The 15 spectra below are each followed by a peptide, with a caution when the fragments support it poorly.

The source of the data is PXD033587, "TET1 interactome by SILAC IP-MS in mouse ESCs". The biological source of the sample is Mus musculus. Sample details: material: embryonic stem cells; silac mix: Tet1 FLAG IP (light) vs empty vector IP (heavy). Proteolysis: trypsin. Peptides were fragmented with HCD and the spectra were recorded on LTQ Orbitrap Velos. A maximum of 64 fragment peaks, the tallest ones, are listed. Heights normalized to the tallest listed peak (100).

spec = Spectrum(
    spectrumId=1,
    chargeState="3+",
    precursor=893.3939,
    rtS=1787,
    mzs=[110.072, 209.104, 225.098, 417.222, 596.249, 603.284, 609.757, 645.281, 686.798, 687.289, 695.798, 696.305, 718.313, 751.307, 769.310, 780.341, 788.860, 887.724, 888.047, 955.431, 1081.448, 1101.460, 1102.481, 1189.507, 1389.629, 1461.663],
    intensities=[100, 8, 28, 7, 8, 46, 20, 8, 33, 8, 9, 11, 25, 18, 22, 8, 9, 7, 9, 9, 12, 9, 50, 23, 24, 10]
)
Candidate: HSENDSVPSQHATVSPGTEN(deam)GEQNR - 0.90
Share of listed intensity explained: 93%; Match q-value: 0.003; Residues the ladder does not order: H1-S2, E3-V7, P8-Q10, P16-E19, G21-E22, Q23-R25
Peak assignments: Imm-H (110.072), y10+ (1102.481), y5+ (603.284), b13-H2O++ (686.798), b2+ (225.098), y6+ (718.313), y13+ (1389.629), y11+ (1189.507), b7+ (769.310), b11++ (609.757), b7-H2O+ (751.307), b10+ (1081.448), b13++ iso1 (696.305), y18++ (955.431), b13++ (695.798), b15++ (788.860), b13-NH3++ (687.289), b15-NH3++ (780.341), b12++ (645.281), internal-HA (209.104), p-NH3+++ (887.724), y3+ (417.222)

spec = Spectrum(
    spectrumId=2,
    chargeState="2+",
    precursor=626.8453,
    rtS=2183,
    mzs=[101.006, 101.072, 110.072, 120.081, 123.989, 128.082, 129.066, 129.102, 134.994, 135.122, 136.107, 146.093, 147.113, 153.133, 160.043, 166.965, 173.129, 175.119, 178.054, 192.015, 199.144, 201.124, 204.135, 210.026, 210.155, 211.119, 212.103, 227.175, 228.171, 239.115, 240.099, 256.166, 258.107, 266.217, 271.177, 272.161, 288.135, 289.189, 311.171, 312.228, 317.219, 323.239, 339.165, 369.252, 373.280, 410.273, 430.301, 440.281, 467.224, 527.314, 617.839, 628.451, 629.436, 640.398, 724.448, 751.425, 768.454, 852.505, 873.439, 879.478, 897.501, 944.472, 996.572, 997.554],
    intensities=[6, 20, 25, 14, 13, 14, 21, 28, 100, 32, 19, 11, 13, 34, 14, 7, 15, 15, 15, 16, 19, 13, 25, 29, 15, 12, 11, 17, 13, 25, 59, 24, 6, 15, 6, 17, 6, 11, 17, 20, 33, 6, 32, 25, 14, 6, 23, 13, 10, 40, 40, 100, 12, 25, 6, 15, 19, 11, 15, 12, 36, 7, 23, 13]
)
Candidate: QQVEQLSSSLK(+6) - 0.99
Share of listed intensity explained: 34%; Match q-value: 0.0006; Residues the ladder does not order: none
Peak assignments: b2-NH3+ (240.099), p-H2O++ (617.839), y5+ (527.314), y8+ (897.501), y1+ (153.133), y1-H2O+ (135.122), b3-NH3+ (339.165), y6+ (640.398), b2-H2O+ (239.115), y9+ (996.572), a1+ (101.072), y7+ (768.454), y1-NH3+ (136.107), y2+ (266.217), y7-NH3+ (751.425), y4+ (440.281), b4-H2O+ (467.224)

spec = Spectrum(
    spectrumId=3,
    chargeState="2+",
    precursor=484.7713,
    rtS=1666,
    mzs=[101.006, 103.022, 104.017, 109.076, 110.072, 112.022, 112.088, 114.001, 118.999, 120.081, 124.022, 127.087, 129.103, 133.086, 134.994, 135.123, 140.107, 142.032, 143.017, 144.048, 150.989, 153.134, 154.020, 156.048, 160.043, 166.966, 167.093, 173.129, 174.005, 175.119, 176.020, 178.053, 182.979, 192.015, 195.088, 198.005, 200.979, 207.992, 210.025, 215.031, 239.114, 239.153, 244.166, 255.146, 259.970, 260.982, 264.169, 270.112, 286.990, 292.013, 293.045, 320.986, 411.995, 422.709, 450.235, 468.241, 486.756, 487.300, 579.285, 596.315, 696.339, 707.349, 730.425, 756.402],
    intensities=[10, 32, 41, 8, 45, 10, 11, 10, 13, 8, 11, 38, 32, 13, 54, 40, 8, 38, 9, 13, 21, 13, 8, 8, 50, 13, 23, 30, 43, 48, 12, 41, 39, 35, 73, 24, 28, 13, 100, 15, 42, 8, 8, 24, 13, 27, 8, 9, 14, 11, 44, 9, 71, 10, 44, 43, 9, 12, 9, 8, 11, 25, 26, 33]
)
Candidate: no peptide assigned

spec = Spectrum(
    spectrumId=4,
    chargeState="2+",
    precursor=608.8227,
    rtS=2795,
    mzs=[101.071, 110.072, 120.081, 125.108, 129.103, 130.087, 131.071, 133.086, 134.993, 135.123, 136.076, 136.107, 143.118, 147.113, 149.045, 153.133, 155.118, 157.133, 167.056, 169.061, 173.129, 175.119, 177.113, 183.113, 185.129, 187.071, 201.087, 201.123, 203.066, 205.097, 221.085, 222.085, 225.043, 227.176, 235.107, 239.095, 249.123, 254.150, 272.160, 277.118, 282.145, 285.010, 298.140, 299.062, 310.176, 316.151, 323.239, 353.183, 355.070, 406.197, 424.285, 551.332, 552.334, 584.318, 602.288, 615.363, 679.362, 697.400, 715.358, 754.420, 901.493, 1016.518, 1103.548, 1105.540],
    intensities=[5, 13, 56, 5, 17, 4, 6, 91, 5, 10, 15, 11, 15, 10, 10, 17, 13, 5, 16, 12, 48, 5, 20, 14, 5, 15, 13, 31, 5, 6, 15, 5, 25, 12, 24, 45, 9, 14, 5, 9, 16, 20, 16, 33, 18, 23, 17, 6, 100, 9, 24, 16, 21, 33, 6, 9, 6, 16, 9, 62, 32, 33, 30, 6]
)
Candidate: LSDFGLC(cam)TGLK(+6) - 0.99
Share of listed intensity explained: 40%; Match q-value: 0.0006; Residues the ladder does not order: G9-L10
Peak assignments: y7+ (754.420), Imm-F (120.081), a2+ (173.129), y9+ (1016.518), y5+ (584.318), y8+ (901.493), b2+ (201.123), y10+ (1103.548), y4+ (424.285), b3+ (316.151), y3+ (323.239), y1+ (153.133), y6+ (697.400), b3-H2O+ (298.140), b2-H2O+ (183.113), internal-TGL-H2O (254.150), y1-NH3+ (136.107), y1-H2O+ (135.123), internal-TGL (272.160)

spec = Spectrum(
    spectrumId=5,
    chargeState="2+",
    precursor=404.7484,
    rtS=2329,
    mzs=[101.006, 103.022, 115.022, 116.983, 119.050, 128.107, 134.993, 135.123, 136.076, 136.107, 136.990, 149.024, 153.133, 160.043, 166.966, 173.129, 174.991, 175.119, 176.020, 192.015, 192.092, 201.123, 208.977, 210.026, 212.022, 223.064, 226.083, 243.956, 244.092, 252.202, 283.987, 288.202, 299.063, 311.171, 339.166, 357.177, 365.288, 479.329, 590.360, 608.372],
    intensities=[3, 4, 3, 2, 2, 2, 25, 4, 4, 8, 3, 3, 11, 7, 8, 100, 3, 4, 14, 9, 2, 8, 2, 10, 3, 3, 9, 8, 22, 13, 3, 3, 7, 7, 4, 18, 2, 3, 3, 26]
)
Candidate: SLENIVK(+6) - 0.99
Share of listed intensity explained: 61%; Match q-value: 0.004; Residues the ladder does not order: S1-L2
Peak assignments: a2+ (173.129), y5+ (608.372), internal-EN (244.092), internal-LEN (357.177), y2+ (252.202), y1+ (153.133), internal-EN-H2O (226.083), b2+ (201.123), y1-NH3+ (136.107), internal-LEN-H2O (339.166), y1-H2O+ (135.123), y4+ (479.329), y5-H2O+ (590.360), y3+ (365.288)

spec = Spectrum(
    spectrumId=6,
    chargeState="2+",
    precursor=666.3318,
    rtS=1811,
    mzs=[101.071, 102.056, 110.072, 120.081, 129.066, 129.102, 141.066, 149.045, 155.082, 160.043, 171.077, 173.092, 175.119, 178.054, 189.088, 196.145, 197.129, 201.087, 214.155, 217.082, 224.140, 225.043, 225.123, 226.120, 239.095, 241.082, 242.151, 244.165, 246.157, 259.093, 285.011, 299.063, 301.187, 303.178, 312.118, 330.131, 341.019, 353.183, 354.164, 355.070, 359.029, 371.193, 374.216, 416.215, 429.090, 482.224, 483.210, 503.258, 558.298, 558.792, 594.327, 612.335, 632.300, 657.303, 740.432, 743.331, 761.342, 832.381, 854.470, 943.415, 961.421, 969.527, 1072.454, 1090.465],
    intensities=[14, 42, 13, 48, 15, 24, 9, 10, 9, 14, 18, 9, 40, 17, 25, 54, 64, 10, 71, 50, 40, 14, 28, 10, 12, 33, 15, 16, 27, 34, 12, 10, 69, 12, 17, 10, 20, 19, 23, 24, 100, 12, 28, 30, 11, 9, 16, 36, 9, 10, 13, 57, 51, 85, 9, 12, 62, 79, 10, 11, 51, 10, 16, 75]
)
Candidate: TDFNNKPVN(deam)GPK - 0.99
Share of listed intensity explained: 19%; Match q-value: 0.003; Residues the ladder does not order: T1-D2, F3-N4, P7-V8, P11-K12
Peak assignments: y3+ (301.187), y6+ (612.335), b2+ (217.082), Imm-F (120.081), y4+ (416.215), a2+ (189.088), y1-H2O+ (129.102), y2+ (244.165), y8+ (854.470), y10++ (558.298), y7+ (740.432)

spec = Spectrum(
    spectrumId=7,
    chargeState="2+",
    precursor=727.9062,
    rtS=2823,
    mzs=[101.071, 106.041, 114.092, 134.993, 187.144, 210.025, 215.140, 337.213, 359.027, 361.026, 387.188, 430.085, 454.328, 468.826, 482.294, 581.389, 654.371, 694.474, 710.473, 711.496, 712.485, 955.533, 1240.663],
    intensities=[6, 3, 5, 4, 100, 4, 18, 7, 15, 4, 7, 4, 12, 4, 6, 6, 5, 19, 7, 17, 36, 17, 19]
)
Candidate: TIGDLSTLTASEIK(+6) - 0.90
Share of listed intensity explained: 53%; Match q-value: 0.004; Residues the ladder does not order: T1-I2, G3-D4, S6-L8, T9-A10, S11-K14
Peak assignments: a2+ (187.144), y12+ (1240.663), b2+ (215.140), y9+ (955.533), b4+ (387.188), y4+ (482.294), y6+ (654.371)

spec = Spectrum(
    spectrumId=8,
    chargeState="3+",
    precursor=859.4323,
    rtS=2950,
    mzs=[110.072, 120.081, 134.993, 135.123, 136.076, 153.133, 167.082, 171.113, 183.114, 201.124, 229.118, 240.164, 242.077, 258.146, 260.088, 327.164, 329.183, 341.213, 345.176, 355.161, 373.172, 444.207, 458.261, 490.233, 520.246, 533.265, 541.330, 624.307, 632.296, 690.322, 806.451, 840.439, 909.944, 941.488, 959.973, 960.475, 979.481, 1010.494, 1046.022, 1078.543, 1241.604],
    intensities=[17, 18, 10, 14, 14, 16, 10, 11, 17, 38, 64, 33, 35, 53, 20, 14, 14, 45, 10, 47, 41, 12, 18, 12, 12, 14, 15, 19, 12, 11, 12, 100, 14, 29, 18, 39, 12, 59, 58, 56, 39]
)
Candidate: LDSGLATTSFAASLYHTPSDTVTSK(+6) - 0.99
Share of listed intensity explained: 82%; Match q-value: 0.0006; Residues the ladder does not order: L1-D2, S3-G4, T8-L14, P18-D20, T21-V22
Peak assignments: y8+ (840.439), b2+ (229.118), y19++ (1010.494), y20++ (1046.022), y10+ (1078.543), internal-SGL (258.146), b4-H2O+ (355.161), y3+ (341.213), b4+ (373.172), y18++ iso1 (960.475), y11+ (1241.604), a2+ (201.124), internal-DSG-H2O (242.077), y2+ (240.164), y9+ (941.488), internal-DSG (260.088), y18++ (959.973), Imm-F (120.081), Imm-H (110.072), y1+ (153.133), y5+ (541.330), y1-H2O+ (135.123), internal-SGLA (329.183), Imm-Y (136.076), y3++ (171.113), a4+ (345.176)

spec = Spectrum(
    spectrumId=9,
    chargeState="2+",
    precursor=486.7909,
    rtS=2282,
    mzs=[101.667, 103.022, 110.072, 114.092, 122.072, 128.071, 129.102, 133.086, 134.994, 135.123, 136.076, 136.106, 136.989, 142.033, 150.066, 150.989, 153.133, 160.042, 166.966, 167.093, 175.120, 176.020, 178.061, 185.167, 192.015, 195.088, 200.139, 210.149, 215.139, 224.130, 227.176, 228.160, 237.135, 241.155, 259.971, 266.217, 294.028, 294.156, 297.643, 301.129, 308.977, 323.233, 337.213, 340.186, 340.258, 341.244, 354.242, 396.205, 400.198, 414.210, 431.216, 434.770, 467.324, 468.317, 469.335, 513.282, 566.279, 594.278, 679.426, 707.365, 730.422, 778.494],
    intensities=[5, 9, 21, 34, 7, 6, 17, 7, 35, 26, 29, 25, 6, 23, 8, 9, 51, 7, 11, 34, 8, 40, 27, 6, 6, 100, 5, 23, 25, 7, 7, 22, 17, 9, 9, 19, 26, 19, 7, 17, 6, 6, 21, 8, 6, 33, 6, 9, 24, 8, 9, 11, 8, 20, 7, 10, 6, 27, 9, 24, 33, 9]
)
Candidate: GHVHYLIK(+6) - 0.99
Share of listed intensity explained: 41%; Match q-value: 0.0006; Residues the ladder does not order: G1-H2
Peak assignments: b2+ (195.088), y1+ (153.133), a2+ (167.093), Imm-Y (136.076), b5+ (594.278), y1-H2O+ (135.123), y1-NH3+ (136.106), internal-VHY (400.198), b6+ (707.365), Imm-H (110.072), b3+ (294.156), y2+ (266.217), internal-VHYL (513.282), y5+ (679.426), b4+ (431.216), y6+ (778.494), b5++ (297.643)

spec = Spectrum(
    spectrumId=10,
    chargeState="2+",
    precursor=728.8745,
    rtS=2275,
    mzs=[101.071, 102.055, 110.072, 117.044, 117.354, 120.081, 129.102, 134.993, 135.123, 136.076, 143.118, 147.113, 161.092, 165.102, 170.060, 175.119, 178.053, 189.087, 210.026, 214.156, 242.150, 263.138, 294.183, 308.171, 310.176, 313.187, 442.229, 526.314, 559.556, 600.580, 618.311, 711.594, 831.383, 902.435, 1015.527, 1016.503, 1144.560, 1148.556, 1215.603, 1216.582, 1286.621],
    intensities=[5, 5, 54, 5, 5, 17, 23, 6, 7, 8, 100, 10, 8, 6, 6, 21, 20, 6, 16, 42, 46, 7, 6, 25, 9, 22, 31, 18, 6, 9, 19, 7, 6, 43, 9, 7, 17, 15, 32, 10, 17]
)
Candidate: (cam)-IAAEIAQAEEQAR - 0.65 / something else - 0.35
Peak assignments: a1+ (143.118), b2+ (242.150), y8+ (902.435), a2+ (214.156), y11+ (1215.603), b4+ (442.229), b3+ (313.187), y1+ (175.119), y10+ (1144.560), Imm-Q (101.071), Imm-E (102.055)

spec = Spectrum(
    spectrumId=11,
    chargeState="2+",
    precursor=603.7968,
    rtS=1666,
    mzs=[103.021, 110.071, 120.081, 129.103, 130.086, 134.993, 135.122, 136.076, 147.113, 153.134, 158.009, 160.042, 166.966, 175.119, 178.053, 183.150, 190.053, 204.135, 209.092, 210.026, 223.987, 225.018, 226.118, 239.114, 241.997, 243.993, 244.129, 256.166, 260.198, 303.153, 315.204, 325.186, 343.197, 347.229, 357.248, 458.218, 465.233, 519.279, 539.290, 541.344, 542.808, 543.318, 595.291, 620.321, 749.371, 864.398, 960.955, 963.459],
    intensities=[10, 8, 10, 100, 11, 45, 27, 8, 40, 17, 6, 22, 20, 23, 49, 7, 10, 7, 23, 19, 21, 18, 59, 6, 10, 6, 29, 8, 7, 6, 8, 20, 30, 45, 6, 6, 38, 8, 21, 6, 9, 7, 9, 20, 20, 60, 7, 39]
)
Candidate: DKVDETGN(deam)SLK - 0.98
Share of listed intensity explained: 52%; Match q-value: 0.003; Residues the ladder does not order: D1-K2, G7-N8
Peak assignments: y1-H2O+ (129.103), y8+ (864.398), b2-H2O+ (226.118), y3+ (347.229), y1+ (147.113), y9+ (963.459), b3+ (343.197), b2+ (244.129), y7+ (749.371), y6+ (620.321), b3-H2O+ (325.186), y1-NH3+ (130.086), p-NH3++ (595.291), a3+ (315.204), y5+ (519.279), y2+ (260.198), b4+ (458.218)

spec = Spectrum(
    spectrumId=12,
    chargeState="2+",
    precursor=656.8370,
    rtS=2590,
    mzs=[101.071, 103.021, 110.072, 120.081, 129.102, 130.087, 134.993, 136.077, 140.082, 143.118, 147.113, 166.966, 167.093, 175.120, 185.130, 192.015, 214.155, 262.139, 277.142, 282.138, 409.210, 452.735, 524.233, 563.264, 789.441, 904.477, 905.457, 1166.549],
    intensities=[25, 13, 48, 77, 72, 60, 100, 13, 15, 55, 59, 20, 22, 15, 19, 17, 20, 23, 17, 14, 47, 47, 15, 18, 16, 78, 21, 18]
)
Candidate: HRPD(cam)LIDFDK - 0.30 / H(cam)RPDLIDFDK - 0.20 / (cam)-HRPDLIDFDK - 0.15 / something else - 0.35
Peak assignments under the best match: b7+ (904.477), Imm-F (120.081), y1-H2O+ (129.102), y1-NH3+ (130.087), y1+ (147.113), Imm-H (110.072), y3+ (409.210), b7++ (452.735), y2+ (262.139), b9+ (1166.549), b4+ (563.264), b2-NH3+ (277.142), b6+ (789.441), y4+ (524.233)

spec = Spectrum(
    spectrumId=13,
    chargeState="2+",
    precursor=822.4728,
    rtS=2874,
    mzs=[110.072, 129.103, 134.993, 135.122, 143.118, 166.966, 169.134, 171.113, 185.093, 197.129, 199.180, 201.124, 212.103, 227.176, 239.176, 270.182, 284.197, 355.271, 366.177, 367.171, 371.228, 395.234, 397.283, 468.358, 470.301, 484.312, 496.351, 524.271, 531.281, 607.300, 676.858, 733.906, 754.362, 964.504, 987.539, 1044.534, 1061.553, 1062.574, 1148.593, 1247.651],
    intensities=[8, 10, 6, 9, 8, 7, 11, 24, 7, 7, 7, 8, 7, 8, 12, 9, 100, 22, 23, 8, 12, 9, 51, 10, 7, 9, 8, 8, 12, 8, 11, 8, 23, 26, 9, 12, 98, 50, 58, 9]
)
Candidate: GLILVSPPITEEQNK(+6) - 0.99
Share of listed intensity explained: 66%; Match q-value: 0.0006; Residues the ladder does not order: G1-L2, P8-I9, T10-E11, Q13-K15
Peak assignments: b3+ (284.197), y9+ (1061.553), y10+ (1148.593), b4+ (397.283), y8+ (964.504), b2+ (171.113), y6+ (754.362), y9++ (531.281), y9-NH3+ (1044.534), a5+ (468.358), y1-H2O+ (135.122), y11+ (1247.651), y3+ (395.234), y4+ (524.271), a2+ (143.118), b5+ (496.351), internal-LI (227.176), internal-SP (185.093), internal-LI-CO (199.180)

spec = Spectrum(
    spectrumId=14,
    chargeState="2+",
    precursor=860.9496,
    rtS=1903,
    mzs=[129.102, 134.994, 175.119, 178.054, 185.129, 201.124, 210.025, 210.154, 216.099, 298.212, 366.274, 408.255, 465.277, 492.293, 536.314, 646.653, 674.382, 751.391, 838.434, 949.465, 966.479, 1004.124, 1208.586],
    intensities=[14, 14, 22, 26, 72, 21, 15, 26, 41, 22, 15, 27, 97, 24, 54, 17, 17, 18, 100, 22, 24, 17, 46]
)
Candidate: LALSQNQQSSGAAGPTGK(+6) - 0.99
Share of listed intensity explained: 76%; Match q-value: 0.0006; Residues the ladder does not order: L1-A2, S4-Q5, N6-Q7, S10-A12, P15-T16, G17-K18
Peak assignments: y10+ (838.434), y5+ (465.277), b2+ (185.129), y6+ (536.314), y13+ (1208.586), internal-SQ (216.099), y4+ (408.255), y2+ (210.154), y11+ (966.479), y11-NH3+ (949.465), b3+ (298.212), internal-LS (201.124), y9+ (751.391)

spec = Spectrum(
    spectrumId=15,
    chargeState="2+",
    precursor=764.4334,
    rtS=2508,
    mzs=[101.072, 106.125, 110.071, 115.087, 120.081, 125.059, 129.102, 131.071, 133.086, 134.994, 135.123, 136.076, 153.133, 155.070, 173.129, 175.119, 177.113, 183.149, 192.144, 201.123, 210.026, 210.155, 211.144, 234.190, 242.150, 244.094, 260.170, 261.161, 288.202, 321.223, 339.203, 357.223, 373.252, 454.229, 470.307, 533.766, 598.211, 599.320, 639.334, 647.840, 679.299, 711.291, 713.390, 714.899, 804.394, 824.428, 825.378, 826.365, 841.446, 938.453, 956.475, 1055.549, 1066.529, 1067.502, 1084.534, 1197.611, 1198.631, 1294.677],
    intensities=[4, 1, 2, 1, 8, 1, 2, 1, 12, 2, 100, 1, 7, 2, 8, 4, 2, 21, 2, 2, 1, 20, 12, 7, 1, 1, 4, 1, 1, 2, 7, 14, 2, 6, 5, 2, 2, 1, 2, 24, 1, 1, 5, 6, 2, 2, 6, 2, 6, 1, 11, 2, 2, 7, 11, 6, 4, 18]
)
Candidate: VK(+6)PLQDQNELFGK(+6) - 0.99
Share of listed intensity explained: 82%; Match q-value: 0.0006; Residues the ladder does not order: N8-E9
Peak assignments: y1-H2O+ (135.123), y11++ (647.840), internal-PL-CO (183.149), y2+ (210.155), y11+ (1294.677), y3+ (357.223), internal-PL (211.144), y8+ (956.475), y9+ (1084.534), Imm-F (120.081), y1+ (153.133), y9-NH3+ (1067.502), internal-PLQ (339.203), b2+ (234.190), y12++ (714.899), y10+ (1197.611), y7+ (841.446), internal-PLQD (454.229), y4+ (470.307), y6+ (713.390), Imm-Q (101.072), y2-H2O+ (192.144), y9-H2O+ (1066.529), y11-NH3++ (639.334), y9-H2O++ (533.766), y7-NH3+ (824.428), internal-LQ (242.150), y8-H2O+ (938.453), internal-QD (244.094), y10++ (599.320), internal-LF (261.161)